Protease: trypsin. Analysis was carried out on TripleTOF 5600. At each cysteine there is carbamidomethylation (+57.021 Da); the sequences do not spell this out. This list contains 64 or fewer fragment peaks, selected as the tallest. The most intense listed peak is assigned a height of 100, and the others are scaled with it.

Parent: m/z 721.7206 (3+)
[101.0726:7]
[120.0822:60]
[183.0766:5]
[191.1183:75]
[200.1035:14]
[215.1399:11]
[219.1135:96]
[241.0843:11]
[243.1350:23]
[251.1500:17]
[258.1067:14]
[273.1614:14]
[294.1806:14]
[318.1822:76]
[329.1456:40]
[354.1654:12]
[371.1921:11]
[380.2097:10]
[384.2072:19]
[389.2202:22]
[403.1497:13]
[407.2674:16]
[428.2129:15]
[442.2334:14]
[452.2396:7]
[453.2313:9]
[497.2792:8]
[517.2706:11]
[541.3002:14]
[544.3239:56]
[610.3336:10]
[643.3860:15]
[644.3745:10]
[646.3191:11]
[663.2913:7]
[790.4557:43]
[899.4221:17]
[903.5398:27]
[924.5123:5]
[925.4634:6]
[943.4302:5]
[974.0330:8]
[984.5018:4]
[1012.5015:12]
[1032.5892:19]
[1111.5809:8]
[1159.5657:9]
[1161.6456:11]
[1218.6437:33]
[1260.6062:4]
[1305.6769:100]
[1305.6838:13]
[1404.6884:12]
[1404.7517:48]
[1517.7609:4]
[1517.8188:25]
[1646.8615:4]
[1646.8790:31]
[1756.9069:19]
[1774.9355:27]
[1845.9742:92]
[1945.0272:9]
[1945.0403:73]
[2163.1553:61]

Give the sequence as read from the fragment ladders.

Precursor at m/z 721.7206 and 3+, hence neutral mass 2162.140 Da.

y ladder, read from the C-terminal end, beginning with water plus a proton (19.018):
y2 294.1806: +275.1628 = a gap that could be F + K
y3 407.2674: +113.0868 = L/I
y4 544.3239: +137.0565 = H
y5 643.3860: +99.0621 = V
y6 790.4557: +147.0697 = F
y7 903.5398: +113.0841 = L/I
y8 1032.5892: +129.0494 = E
y9 1161.6456: +129.0564 = E
y11 1305.6838: +144.0382 = a gap that could be G + S
y12 1404.7517: +99.0679 = V
y13 1517.8188: +113.0671 = L/I
y14 1646.8790: +129.0602 = E
y15 1774.9355: +128.0565 = Q
y16 1845.9742: +71.0387 = A
y17 1945.0403: +99.0661 = V
What remains between the final y ion and the whole peptide (MH+)? 218.11 = a gap that could be A + F

b series from the N-terminal end, starting value H+ (1.007):
b2 219.1135: +218.1062 = a gap that could be A + F
b3 318.1822: +99.0687 = V
b4 389.2202: +71.0380 = A
b5 517.2706: +128.0504 = Q
b6 646.3191: +129.0485 = E
b? 1260.6062: +614.2871 = an unresolved gap

Reading, N- to C-terminus: [gap 218.1062]VAQELV[gap 144.0382]EELFVHL[gap 275.1628] (unresolved stretches are given as masses). Mass does not tell L from I, so L stands for either.

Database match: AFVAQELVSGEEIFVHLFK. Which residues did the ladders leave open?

AF accounts for the 218.1062 gap (calc. 218.106).
SG accounts for the 144.0382 gap (calc. 144.053).
FK accounts for the 275.1628 gap (calc. 275.163).
The whole peptide comes to 2162.141 Da, against 2162.140 measured.

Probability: 0.99
Fragment matches: 120.0822 imm F, 191.1183 a2, 200.1035 internal AQ, 215.1399 internal EL-28, 219.1135 b2, 243.1350 internal EL, 251.1500 internal HL, 258.1067 internal QE, 294.1806 y2, 318.1822 b3, 329.1456 internal AQE, 371.1921 internal QEL, 389.2202 b4, 407.2674 y3, 428.2129 internal VAQE, 517.2706 b5, 544.3239 y4, 643.3860 y5, 646.3191 b6, 790.4557 y6, 903.5398 y7, 984.5018 b10-18, 1032.5892 y8, 1161.6456 y9, 1218.6437 y10, 1260.6062 b12, 1305.6838 y11, 1404.7517 y12, 1517.8188 y13, 1646.8790 y14, 1756.9069 b16, 1774.9355 y15, 1845.9742 y16, 1945.0403 y17, 2163.1553 p